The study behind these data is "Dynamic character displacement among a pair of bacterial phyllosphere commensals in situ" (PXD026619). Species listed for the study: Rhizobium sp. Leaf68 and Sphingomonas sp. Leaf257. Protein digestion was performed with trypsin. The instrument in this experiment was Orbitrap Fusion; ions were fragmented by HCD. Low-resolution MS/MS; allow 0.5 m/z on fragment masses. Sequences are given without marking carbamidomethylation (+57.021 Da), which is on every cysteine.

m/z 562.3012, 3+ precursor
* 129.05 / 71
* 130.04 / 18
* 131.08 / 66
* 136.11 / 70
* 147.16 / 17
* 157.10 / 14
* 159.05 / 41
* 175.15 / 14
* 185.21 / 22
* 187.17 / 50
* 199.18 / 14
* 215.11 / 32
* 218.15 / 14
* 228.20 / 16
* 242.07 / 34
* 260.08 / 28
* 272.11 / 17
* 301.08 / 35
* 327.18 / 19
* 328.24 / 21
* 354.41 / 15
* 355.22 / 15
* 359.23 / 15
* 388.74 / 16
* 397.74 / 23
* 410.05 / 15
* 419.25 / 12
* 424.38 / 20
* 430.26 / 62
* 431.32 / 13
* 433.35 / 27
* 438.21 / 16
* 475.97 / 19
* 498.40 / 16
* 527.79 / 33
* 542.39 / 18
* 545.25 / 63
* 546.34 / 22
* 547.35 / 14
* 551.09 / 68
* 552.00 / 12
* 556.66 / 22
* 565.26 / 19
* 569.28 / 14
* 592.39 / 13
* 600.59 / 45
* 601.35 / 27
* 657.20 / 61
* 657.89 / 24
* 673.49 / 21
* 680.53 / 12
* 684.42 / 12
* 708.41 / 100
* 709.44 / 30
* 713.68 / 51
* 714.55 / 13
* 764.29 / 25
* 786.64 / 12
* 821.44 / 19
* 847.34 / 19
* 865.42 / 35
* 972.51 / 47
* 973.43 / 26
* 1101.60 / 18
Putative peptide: SATLLVKGENAYGYAK
Est. probability: 99%
Modifications: none
Elemental formula: C76H121N19O24
Backbone bonds with an ion: 10 of 15
Observed mass: 1683.882 Da
Order not shown by the fragments: S1-A2, G8-E9, N10-Y12, G13-Y14
Assigned peaks: 129.05: y1-H2O | 131.08: a2 | 136.11: immonium Y | 147.16: y1 | 159.05: b2 | 218.15: y2 | 242.07: b3-H2O | 260.08: b3 | 355.22: b4-H2O | 438.21: y4 | 498.40: b10-H2O^2+ | 551.09: y10^2+ | 556.66: p-H2O^3+ | 600.59: y11^2+ | 657.20: y12^2+ | 713.68: y13^2+ | 764.29: y14^2+ | 786.64: y7 | 972.51: y9 | 973.43: y9 isotope